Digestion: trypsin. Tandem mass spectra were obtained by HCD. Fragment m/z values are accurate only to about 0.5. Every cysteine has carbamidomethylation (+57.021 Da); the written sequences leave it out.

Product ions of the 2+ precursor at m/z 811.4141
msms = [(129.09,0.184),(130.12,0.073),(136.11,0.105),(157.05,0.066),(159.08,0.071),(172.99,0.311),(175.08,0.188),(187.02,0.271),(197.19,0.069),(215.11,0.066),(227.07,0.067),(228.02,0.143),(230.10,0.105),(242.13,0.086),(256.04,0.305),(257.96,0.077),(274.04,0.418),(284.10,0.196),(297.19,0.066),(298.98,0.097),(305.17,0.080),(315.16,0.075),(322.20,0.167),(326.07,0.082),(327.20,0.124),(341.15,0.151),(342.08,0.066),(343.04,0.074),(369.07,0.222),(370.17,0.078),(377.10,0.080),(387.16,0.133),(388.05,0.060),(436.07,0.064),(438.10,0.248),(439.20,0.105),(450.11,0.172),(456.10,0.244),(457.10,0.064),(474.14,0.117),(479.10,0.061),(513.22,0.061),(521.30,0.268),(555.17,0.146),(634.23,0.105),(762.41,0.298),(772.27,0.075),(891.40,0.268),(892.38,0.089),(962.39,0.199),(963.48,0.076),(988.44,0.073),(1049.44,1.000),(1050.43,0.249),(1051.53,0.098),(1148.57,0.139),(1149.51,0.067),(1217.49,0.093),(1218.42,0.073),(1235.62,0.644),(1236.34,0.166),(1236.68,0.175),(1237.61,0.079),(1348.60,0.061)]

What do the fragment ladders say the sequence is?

Precursor: m/z 811.4141; charge: 2+; neutral mass: 1620.814 Da.

y ions, from the C-terminus, starting at water plus a proton (19.018):
y1 175.08: +156.06 = R
y2 322.20: +147.12 = F
y3 450.11: +127.91 = K/Q
y4 521.30: +71.19 = A
y5 634.23: +112.93 = L/I
y6 762.41: +128.18 = K/Q
y7 891.40: +128.99 = E
y8 962.39: +70.99 = A
y9 1049.44: +87.05 = S
y10 1148.57: +99.13 = V
y11 1235.62: +87.05 = S
y12 1348.60: +112.98 = L/I
Difference between MH+ and the last y ion: 273.22 = perhaps C(+57.02) + L/I, or S + W (order unknown)

From a start of one proton (1.007), the b ions read from the N-terminal end:
b? 172.99: +171.98 = perhaps A + T, or D + G (order unknown)
b? 274.04: +101.05 = T
b? 387.16: +113.12 = L/I
b? 474.14: +86.98 = S
b? 988.44: +514.30 = a gap that this step does not resolve

Putting the steps together: (171.98 Da)TLSVSAE(K/Q)LA(K/Q)FR. This is not a full sequence. L = Leu or Ile.

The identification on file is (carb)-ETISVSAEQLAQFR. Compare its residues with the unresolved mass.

171.98: (carb)-E, 172.048 by calculation
The peptide's calculated mass is 1620.811 Da.

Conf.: high
Peak identities: [(157.05, "y(1)-H2O"), (172.99, "b(1)"), (175.08, "y(1)"), (256.04, "b(2)-H2O"), (274.04, "b(2)"), (305.17, "y(2)-NH3"), (322.20, "y(2)"), (369.07, "b(3)-H2O"), (370.17, "b(3)-H2O isotope"), (387.16, "b(3)"), (450.11, "y(3)"), (456.10, "b(4)-H2O"), (457.10, "b(4)-H2O isotope"), (474.14, "b(4)"), (521.30, "y(4)"), (555.17, "b(5)-H2O"), (634.23, "y(5)"), (762.41, "y(6)"), (891.40, "y(7)"), (892.38, "y(7) isotope"), (962.39, "y(8)"), (963.48, "y(8) isotope"), (988.44, "b(9)"), (1049.44, "y(9)"), (1050.43, "y(9) isotope"), (1148.57, "y(10)"), (1149.51, "y(10) isotope"), (1217.49, "y(11)-H2O"), (1218.42, "y(11)-H2O isotope"), (1235.62, "y(11)"), (1348.60, "y(12)")]